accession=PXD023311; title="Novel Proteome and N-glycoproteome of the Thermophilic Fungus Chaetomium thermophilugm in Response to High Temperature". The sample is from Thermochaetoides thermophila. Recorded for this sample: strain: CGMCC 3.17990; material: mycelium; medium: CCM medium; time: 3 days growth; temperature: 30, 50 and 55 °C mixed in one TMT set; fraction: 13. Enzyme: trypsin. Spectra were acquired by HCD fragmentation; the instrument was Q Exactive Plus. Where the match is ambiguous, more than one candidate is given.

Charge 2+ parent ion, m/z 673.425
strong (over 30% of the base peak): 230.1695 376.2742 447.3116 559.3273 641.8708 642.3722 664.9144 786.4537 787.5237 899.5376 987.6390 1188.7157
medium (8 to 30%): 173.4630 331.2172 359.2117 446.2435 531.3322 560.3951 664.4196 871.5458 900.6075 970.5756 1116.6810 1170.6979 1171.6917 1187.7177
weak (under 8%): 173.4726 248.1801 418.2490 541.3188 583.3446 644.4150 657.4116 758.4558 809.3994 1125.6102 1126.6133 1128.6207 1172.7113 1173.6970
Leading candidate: (tmt)-ESLLNIAK(tmt) - near certain, 99%
Modified residues: a TMT 6/10/11-plex tag on the N-terminus and a TMT 6/10/11-plex tag on K8
Calculated monoisotopic mass: 1344.8382 Da
Explained intensity: 64%
Backbone bonds with an ion: 6 of 7
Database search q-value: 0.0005
Protein match: T-complex protein 1 subunit alpha (CTHT_0036130, G0S7A2)
Location: 154-161
Organism: Chaetomium thermophilum
Measured neutral mass: 1344.835 Da
What each peak is:
786.45 → b5
230.17 → intact tag
447.31 → y2
559.33 → b3
376.27 → y1
899.54 → b6
987.64 → y7
664.91 → p-NH3(2+)
787.52 → y5
446.24 → b2
359.21 → b1
970.58 → b7
560.40 → y3
664.42 → p-H2O(2+)
900.61 → y6
531.33 → a3
331.22 → a1
871.55 → a6
758.46 → a5
418.25 → a2
657.41 → y4-NH3
541.32 → b3-H2O